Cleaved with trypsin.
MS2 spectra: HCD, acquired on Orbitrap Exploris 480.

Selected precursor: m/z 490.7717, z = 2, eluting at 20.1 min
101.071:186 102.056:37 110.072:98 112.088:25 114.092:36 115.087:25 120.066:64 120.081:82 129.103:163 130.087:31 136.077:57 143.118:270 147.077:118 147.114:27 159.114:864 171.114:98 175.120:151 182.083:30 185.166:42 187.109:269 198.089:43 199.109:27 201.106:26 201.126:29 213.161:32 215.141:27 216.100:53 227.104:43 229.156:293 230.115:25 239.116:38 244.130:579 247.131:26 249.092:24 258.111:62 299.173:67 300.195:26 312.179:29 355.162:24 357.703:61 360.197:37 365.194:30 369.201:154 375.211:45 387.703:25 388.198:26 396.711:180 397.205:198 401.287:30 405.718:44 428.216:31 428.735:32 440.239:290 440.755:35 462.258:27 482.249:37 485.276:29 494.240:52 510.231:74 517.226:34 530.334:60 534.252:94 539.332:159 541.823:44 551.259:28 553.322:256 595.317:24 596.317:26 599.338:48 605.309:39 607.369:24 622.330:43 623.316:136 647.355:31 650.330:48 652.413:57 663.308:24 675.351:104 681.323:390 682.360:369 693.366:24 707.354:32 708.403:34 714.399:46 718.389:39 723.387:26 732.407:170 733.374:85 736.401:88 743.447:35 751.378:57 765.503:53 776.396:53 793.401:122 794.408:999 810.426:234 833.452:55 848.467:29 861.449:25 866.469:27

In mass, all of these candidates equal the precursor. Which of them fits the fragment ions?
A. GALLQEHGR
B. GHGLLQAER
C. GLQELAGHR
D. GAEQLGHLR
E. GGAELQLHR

Choice C, GLQELAGHR. Matched b and y ions per candidate: 3 for A, 3 for B, 12 for C, 3 for D and 6 for E.

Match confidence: 99%
Ions assigned: 101.071 -> imm Q, 102.056 -> imm E, 110.072 -> imm H, 112.088 -> imm R-NH3, 143.118 -> a2+, 171.114 -> b2+, 175.120 -> y1+, 299.173 -> b3+, 312.179 -> y2+, 369.201 -> y3+, 396.711 -> y7-H2O++, 397.205 -> y7-NH3++, 405.718 -> y7++, 428.216 -> b4+, 440.239 -> y4+, 462.258 -> y8++, 553.322 -> y5+, 595.317 -> b6-NH3+, 682.360 -> y6+, 793.401 -> y7-NH3+, 810.426 -> y7+